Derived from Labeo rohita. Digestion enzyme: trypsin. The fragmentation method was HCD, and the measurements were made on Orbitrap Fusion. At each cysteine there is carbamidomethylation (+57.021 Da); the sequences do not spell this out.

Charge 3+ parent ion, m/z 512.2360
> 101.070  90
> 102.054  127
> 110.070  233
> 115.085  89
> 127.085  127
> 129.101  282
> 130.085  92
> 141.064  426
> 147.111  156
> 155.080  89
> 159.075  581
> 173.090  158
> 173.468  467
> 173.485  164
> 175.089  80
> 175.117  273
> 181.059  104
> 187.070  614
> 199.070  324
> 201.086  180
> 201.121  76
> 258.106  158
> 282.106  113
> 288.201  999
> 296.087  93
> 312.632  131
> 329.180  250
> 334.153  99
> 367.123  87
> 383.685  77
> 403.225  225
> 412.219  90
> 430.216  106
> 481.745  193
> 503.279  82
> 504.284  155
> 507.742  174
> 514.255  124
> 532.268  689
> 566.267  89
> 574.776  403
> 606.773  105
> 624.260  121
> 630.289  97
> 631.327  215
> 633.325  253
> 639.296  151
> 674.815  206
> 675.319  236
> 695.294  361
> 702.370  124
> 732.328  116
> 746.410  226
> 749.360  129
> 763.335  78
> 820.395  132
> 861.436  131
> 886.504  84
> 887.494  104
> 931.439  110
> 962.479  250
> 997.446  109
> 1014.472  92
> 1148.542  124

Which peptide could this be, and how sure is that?
ADAEGETDLENSRK, probability 99%

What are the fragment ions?
187.07 -> b2, 159.08 -> a2, 574.78 -> y10^2+, 129.10 -> y1-18, 633.33 -> y5, 962.48 -> y8, 675.32 -> y12^2+ isotope, 746.41 -> y6, 674.82 -> y12^2+, 481.75 -> y8^2+, 258.11 -> b3, 147.11 -> y1, 504.28 -> y4, 639.30 -> y11^2+, 861.44 -> y7, 102.05 -> imm. E, 1148.54 -> y10, 732.33 -> y13^2+, 630.29 -> y11-18^2+, 130.09 -> y1-17, 566.27 -> y10-17^2+